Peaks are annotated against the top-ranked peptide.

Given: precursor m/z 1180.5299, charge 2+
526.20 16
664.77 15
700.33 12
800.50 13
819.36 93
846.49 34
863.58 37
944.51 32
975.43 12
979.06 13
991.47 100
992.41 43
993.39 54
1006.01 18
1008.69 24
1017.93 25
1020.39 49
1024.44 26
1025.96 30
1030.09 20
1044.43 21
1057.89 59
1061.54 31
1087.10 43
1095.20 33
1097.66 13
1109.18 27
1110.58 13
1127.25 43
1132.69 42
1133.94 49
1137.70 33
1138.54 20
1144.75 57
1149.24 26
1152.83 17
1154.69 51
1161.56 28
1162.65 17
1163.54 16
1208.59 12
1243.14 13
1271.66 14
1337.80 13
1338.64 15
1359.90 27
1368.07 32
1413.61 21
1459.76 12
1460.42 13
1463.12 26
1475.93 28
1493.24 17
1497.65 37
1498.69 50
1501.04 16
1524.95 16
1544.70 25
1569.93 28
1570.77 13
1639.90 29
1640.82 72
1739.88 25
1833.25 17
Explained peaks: y9 (819.36), b8 (863.58), y11-NH3 (1044.43), y20++ (1057.89), y11 (1061.54), y12 (1208.59), y14 (1497.65)
Peptide call: VM[Oxidation]PDYVAAC[Carbamidomethyl]EFIEGDGSAGSLR [0.90]
Modifications: oxidation on M2 and carbamidomethylation on C9 | Molecular formula: C100H154N26O36S2 | Error: -0.3 ppm | Share of listed intensity explained: 15% | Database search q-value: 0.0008 | Species: Ceratopteris richardii | Precursor neutral mass: 2359.045 Da

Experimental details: The sample was obtained from Ceratopteris richardii. Sample conditions: run type: fraction series; material: frond extract; extract: native extract, size exclusion chromatography. The peptides result from digestion with trypsin. Tandem mass spectra were obtained on Orbitrap Fusion. Expect fragment mass errors of up to 0.5 m/z.